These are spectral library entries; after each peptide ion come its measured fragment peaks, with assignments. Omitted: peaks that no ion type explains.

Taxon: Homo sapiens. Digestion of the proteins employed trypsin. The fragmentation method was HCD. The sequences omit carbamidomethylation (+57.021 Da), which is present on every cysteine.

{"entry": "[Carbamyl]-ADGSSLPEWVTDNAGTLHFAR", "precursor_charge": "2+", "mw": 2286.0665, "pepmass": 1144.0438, "data": [[159.091, 7, "W immonium"], [175.118, 8, "y1"], [199.108, 7, "internal PE-CO"], [227.102, 28, "internal PE"], [230.077, 17, "b2"], [246.155, 8, "y2"], [258.160, 4, "internal WV-CO"], [286.154, 5, "internal WV"], [287.098, 79, "b3"], [340.186, 4, "internal LPE"], [346.134, 9, "a4"], [347.119, 3, "internal DGSS"], [356.119, 24, "b4-H2O"], [374.130, 17, "b4"], [393.223, 13, "y3"], [413.181, 31, "internal PEW"], [443.150, 41, "b5-H2O"], [461.160, 3, "b5"], [512.248, 9, "internal PEWV"], [530.282, 18, "y4"], [556.234, 15, "b6-H2O"], [613.293, 5, "internal PEWVT"], [643.364, 8, "y5"], [728.321, 5, "internal PEWVTD"], [744.365, 5, "y13++"], [801.434, 17, "y7"], [857.418, 14, "y15++"], [872.470, 16, "y8"], [913.961, 3, "y16++"], [969.490, 5, "y9-NH3"], [986.513, 43, "y9"], [1101.539, 16, "y10"], [1184.571, 4, "y11-H2O"], [1185.568, 5, "y11-NH3"], [1202.587, 57, "y11"], [1284.634, 4, "y12-NH3"], [1301.655, 37, "y12"], [1470.713, 4, "y13-NH3"], [1487.733, 24, "y13"], [1616.767, 8, "y14"], [1695.817, 4, "y15-H2O"], [1696.808, 11, "y15-NH3"], [1713.828, 100, "y15"]]}
Probability: 0.99

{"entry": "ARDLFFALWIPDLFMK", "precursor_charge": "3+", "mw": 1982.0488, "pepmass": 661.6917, "data": [[120.081, 11, "F immonium"], [159.092, 31, "W immonium"], [213.087, 2, "internal PD"], [272.176, 11, "internal LW-CO"], [278.153, 2, "y2"], [300.171, 10, "internal LW"], [326.172, 2, "internal IPD"], [375.698, 12, "b6++"], [397.223, 5, "internal WIP"], [411.220, 5, "b7++"], [425.222, 2, "y3"], [432.242, 4, "y7++"], [467.763, 5, "b8++"], [525.279, 1, "y8++"], [538.310, 8, "y4"], [560.800, 8, "b9++"], [581.823, 1, "y9++"], [603.327, 4, "b5"], [653.332, 2, "y5"], [732.388, 1, "b6-H2O"], [750.387, 100, "b6"], [793.438, 4, "a7"], [821.433, 34, "b7"], [863.471, 22, "y7"], [906.525, 6, "a8"], [934.517, 46, "b8"], [1049.552, 21, "y8"], [1120.598, 25, "b9"], [1162.641, 4, "y9"], [1233.682, 4, "b10"]]}
Probability: 0.99

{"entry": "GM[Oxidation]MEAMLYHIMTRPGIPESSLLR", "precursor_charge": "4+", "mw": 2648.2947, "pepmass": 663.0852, "data": [[102.056, 11, "E immonium"], [104.054, 29, "M immonium"], [110.072, 40, "H immonium"], [136.076, 33, "Y immonium"], [141.066, 38, "b2-CH4SO"], [175.120, 17, "y1"], [205.065, 75, "b2"], [332.129, 36, "internal MEA"], [569.654, 19, "y15+++"], [575.358, 13, "y5"], [624.005, 16, "y16+++"], [647.085, 30, "parent-CH4SO++++"], [647.335, 43, "parent-CH4SO++++ M+1"], [647.585, 36, "parent-CH4SO++++ M+2"], [705.391, 17, "y18+++"], [728.902, 64, "y13++"], [729.057, 38, "y19+++"], [729.399, 100, "y13++ M+1"], [772.078, 33, "y20+++"], [772.411, 52, "y20+++ M+1"], [785.446, 65, "y14++"], [801.454, 20, "y7"], [815.758, 89, "y21+++"], [853.976, 62, "y15++"], [935.509, 52, "y16++"], [992.052, 25, "y17++"], [1057.579, 12, "y18++"], [1068.615, 13, "y10"], [1093.090, 14, "y19++"], [1093.593, 22, "y19++ M+1"]]}
Probability: 0.98

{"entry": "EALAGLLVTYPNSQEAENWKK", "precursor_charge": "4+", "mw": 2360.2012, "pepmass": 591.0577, "data": [[101.072, 12, "Q immonium"], [102.056, 9, "a1"], [129.103, 47, "y1-H2O"], [130.087, 12, "y1-NH3"], [136.076, 100, "Y immonium"], [147.113, 23, "y1"], [157.134, 11, "internal AL-CO"], [159.092, 16, "W immonium"], [173.129, 17, "internal VT-CO"], [185.129, 9, "internal AL"], [185.165, 13, "internal LV-CO"], [199.181, 8, "internal LL-CO"], [201.088, 9, "b2"], [201.124, 17, "internal VT"], [212.103, 18, "internal PN"], [213.160, 8, "internal LV"], [227.176, 7, "internal LL"], [242.150, 14, "internal LAG"], [296.162, 15, "b3-H2O"], [424.220, 21, "b5-H2O"], [442.231, 9, "b5"], [444.221, 14, "y11+++"], [527.321, 9, "a6"], [537.305, 12, "b6-H2O"], [555.315, 20, "b6"], [565.274, 9, "y14+++"], [617.293, 7, "y10++"], [656.817, 7, "y11-H2O++"], [657.309, 15, "y11-NH3++"], [665.824, 94, "y11++"], [668.401, 8, "b7"], [747.355, 19, "y12++"], [757.397, 17, "y6-H2O"], [904.456, 11, "y7"], [1119.544, 14, "y9"], [1233.592, 7, "y10"], [1330.641, 15, "y11"]]}
Probability: 0.99